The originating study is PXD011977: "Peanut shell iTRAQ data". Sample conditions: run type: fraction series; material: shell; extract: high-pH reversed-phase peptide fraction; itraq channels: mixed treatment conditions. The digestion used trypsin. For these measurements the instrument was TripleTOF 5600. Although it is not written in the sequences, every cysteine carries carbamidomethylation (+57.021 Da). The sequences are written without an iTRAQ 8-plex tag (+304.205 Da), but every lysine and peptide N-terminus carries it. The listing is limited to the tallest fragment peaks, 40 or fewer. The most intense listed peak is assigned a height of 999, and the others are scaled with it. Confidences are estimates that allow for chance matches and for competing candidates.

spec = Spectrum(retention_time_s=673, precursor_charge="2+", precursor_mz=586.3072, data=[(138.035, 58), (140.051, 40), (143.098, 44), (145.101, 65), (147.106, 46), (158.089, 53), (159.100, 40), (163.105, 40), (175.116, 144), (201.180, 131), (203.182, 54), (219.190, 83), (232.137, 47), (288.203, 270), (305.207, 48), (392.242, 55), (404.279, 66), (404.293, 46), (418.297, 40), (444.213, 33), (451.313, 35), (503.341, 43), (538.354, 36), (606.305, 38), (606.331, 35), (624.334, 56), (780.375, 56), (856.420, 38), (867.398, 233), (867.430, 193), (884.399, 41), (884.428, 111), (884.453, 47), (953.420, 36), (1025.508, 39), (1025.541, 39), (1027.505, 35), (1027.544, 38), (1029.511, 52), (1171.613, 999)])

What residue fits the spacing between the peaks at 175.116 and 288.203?
The gap equals 113.087 and corresponds to leucine or isoleucine (L/I), which has a residue mass of 113.084.

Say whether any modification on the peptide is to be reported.
None to report.

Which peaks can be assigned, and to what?
y1 at 175.12 | y2 at 288.20 | y6 at 780.38 | b1 at 392.24 | b3 at 624.33 | b5 at 884.43 | y1-NH3 at 158.09 | b3-H2O at 606.33 | a5 at 856.42 | parent at 1171.61

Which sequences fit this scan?
#1 SMTMEIR, almost certain

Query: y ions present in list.
y1, y2 and y6.

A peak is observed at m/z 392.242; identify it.
The signal at m/z 392.242 is annotated b1: the first residue (S), charge 1+.

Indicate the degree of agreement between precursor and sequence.
The computed m/z is 586.3095; the error is therefore -3.9 ppm.

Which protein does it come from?
Succinate dehydrogenase [ubiquinone] flavoprotein subunit, mitochondrial (Ahy_Scaffold1g106774, A0A444WS55), residues 332 to 338; number of other genes with the same peptide: 1.